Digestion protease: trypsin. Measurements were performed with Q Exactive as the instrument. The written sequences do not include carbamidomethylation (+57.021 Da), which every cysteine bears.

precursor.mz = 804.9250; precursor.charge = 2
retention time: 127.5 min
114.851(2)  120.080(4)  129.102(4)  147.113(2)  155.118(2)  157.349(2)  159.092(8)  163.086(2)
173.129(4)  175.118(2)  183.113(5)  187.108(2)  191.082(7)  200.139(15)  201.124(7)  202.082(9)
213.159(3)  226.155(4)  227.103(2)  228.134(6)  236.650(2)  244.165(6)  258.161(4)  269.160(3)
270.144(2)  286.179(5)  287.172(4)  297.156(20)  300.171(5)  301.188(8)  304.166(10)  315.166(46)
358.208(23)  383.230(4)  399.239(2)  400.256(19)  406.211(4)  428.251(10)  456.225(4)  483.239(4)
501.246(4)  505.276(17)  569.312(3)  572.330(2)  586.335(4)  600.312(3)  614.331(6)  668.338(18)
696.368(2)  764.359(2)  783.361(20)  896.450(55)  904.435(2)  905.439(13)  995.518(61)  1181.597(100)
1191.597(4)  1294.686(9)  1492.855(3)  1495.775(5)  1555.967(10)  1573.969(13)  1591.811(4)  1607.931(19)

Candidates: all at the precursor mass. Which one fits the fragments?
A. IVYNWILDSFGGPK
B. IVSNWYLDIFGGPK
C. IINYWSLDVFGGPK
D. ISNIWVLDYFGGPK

D; ISNIWVLDYFGGPK.

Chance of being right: 0.99
Peaks accounted for: y10 at 1181.60, y9 at 995.52, y8 at 896.45, b3 at 315.17, y4 at 358.21, y7 at 783.36, b3-H2O at 297.16, a4 at 400.26, y6 at 668.34, y5 at 505.28, int NI-CO at 200.14, b4 at 428.25, y11 at 1294.69, int SN at 202.08, y3 at 301.19, imm W at 159.09, b2 at 201.12, b5 at 614.33, y2 at 244.17, int NI at 228.13, b2-H2O at 183.11, int IW at 300.17, y13 at 1495.78, imm F at 120.08, a2 at 173.13, a5 at 586.34, a3 at 287.17, y1-H2O at 129.10, int SNIW at 501.25, y2-H2O at 226.16, int VL at 213.16, y1 at 147.11, b6-NH3 at 696.37, int IWV at 399.24